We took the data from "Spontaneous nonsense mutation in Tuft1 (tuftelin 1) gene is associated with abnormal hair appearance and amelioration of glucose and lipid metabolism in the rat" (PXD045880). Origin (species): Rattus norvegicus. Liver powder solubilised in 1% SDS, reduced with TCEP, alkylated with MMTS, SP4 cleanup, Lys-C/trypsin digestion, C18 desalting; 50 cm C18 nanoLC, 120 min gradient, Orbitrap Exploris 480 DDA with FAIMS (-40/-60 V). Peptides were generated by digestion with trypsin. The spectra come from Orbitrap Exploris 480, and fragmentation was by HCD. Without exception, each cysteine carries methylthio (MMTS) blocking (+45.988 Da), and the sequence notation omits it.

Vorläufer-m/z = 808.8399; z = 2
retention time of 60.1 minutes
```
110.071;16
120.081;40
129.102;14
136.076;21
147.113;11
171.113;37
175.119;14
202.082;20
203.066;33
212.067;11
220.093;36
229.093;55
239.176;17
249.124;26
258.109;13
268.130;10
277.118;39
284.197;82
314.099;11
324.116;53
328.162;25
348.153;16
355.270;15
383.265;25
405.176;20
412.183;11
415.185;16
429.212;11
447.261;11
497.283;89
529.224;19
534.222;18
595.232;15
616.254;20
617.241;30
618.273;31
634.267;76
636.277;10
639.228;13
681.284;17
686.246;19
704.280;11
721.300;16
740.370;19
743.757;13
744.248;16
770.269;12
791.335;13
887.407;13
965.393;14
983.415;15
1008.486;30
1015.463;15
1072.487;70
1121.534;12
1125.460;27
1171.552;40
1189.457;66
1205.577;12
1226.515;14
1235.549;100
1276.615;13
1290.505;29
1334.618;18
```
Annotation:
120.08 → immonium F
202.08 → y2-H2O
203.07 → y2-NH3
220.09 → y2
249.12 → a2
258.11 → int. EAG
277.12 → b2
348.15 → b3
405.18 → b4
529.22 → int. PSTEN
534.22 → b5
616.25 → y6-H2O
617.24 → y6-NH3
634.27 → y6
681.28 → b6
704.28 → y7-NH3
721.30 → y7
791.34 → b7-H2O
965.39 → b9-H2O
983.42 → b9
Match: FEAGEFQSSPSTENS
Assignment confidence: 0.99
Chemical formula: C68H97N17O29; Precursor mass error: +0.9 ppm; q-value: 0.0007; Protein: Cytochrome c oxidase assembly factor 6 (Coa6, A0ABK0LE58); Location: 228-242; Taxon: Rattus norvegicus
Probable second peptide in the scan: VALVYGQM(ox)NEPPGAR, charge 2, m/z 809.41; its peaks: b2 171.11, y1 175.12, b3 284.20, b4 383.27, y5 497.28, y7 740.37, y8 887.41, y9 1015.46, y10 1072.49, b10 1121.53, y11 1235.55, y12 1334.62